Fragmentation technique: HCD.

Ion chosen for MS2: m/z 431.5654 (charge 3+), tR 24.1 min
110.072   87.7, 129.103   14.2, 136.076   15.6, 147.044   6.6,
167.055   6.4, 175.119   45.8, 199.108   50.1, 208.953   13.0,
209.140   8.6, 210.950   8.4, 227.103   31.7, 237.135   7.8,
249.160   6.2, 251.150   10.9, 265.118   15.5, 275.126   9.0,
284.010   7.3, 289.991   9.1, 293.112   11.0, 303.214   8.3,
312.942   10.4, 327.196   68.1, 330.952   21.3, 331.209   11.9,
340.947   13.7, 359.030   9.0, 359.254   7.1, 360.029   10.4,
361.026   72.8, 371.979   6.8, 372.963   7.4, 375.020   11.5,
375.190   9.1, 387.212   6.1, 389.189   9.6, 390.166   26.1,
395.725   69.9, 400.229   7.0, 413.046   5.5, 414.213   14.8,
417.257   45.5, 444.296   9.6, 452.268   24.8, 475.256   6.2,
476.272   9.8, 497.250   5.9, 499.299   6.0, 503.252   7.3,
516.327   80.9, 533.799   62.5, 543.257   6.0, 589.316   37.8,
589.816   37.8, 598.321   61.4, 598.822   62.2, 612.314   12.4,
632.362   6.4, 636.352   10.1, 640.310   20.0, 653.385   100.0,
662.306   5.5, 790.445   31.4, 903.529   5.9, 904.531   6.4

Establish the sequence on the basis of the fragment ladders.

At charge 3+, a precursor m/z of 431.5654 gives a neutral mass of 1291.674 Da.

The y ladder begins at 19.018 (water plus a proton) and is read from the C-terminus:
y1 175.119: +156.101 = R
y2 303.214: +128.095 = K
y3 417.257: +114.043 = N
y4 516.327: +99.070 = V
y5 653.385: +137.058 = H
y6 790.445: +137.060 = H
y7 903.529: +113.084 = L/I
MH+ exceeds the last y ion by 389.15, corresponding to a gap that this step does not resolve

b series from the N-terminal end, starting value H+ (1.007):
b2 227.103: +226.096 = possibly E + P
b3 390.166: +163.063 = Y
b4 503.252: +113.086 = L/I
b5 640.310: +137.058 = H

That gives [226.096 Da]YLHHVNKR; these steps do not settle the rest. L = Leu or Ile.

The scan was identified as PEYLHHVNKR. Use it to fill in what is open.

PE weighs 226.095, for the gap of 226.096.
Total: 1291.679 Da calculated, 1291.674 Da from the precursor.

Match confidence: probable
Ions assigned:
m/z 110.072: imm(H)
m/z 136.076: imm(Y)
m/z 175.119: y1
m/z 199.108: a2
m/z 209.140: int HV-CO
m/z 227.103: b2
m/z 237.135: int HV
m/z 251.150: int LH
m/z 265.118: int EY-CO
m/z 275.126: int HH
m/z 293.112: int EY
m/z 303.214: y2
m/z 327.196: y5²⁺
m/z 387.212: y6-NH3²⁺
m/z 389.189: b6²⁺
m/z 390.166: b3
m/z 395.725: y6²⁺
m/z 400.229: y3-NH3
m/z 414.213: int YLH
m/z 417.257: y3
m/z 452.268: y7²⁺
m/z 475.256: a4
m/z 499.299: y4-NH3
m/z 503.252: b4
m/z 516.327: y4
m/z 533.799: y8²⁺
m/z 543.257: int EYLH
m/z 589.316: y9-H2O²⁺
m/z 589.816: y9-H2O²⁺ isotope
m/z 598.321: y9²⁺
m/z 598.822: y9²⁺ isotope
m/z 612.314: a5
m/z 640.310: b5
m/z 653.385: y5
m/z 790.445: y6
m/z 903.529: y7
m/z 904.531: y7 isotope